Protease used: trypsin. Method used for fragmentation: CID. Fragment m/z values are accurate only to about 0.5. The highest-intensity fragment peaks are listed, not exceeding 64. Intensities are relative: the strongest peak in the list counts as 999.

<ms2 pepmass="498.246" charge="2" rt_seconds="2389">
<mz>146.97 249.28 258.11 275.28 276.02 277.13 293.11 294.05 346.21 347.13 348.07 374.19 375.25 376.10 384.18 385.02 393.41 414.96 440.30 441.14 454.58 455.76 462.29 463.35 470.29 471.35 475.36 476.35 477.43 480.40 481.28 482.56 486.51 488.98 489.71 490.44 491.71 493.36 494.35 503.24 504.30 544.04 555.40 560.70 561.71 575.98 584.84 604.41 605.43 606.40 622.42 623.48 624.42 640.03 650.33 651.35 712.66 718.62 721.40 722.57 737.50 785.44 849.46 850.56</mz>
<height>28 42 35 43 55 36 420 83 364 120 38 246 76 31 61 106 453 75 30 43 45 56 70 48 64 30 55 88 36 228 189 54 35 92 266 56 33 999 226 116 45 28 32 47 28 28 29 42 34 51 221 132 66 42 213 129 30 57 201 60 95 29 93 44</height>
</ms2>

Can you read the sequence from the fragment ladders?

Precursor record: m/z 498.246 | charge 2+ | neutral mass 994.477 Da.

y ladder, read from the C-terminal end, beginning with water plus a proton (19.018):
y2 275.28: +256.26 = a mass that would fit K/Q + K/Q
y4 493.36: +218.08 = a gap that fits A + F, or A + M(+15.99), or C + D, or M + S (order open)
y5 622.42: +129.06 = E
y6 785.44: +163.02 = Y
Spacing between the final y ion and MH+: 210.04 = a gap that fits L/I + P (order open)

The b ladder begins at 1.007 (a proton) and is read from the N-terminus:
b ion 374.19: +373.18 = unidentified residues
b ion 503.24: +129.05 = E
b ion 650.33: +147.09 = F
b ion 721.40: +71.07 = A
b ion 849.46: +128.06 = K/Q
Between the last b ion and the whole peptide (MH+ - H2O): 128.01 = K/Q

Sequence with mass gaps: [210.04 Da]YEFA(K/Q)(K/Q).

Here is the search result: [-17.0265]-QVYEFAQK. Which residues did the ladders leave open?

[-17.0265]-QV accounts for the 210.04 gap (calc. 210.100).
Total: 994.476 Da calculated, 994.477 Da from the precursor.

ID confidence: secure
Fragment assignments:
y2+	275.28
y4+	493.36
y5+	622.42
y6+	785.44
y6++	393.41
b3+	374.19
b4+	503.24
b5+	650.33
b6+	721.40
b7+	849.46
y4-NH3+	476.35
y5-H2O+	604.41
a3+ or y3+	346.21
b3+ isotope	375.25
y4-NH3+ isotope	477.43
y4+ isotope	494.35
b4+ isotope	504.30
b6+ isotope	722.57
b7+ isotope	850.56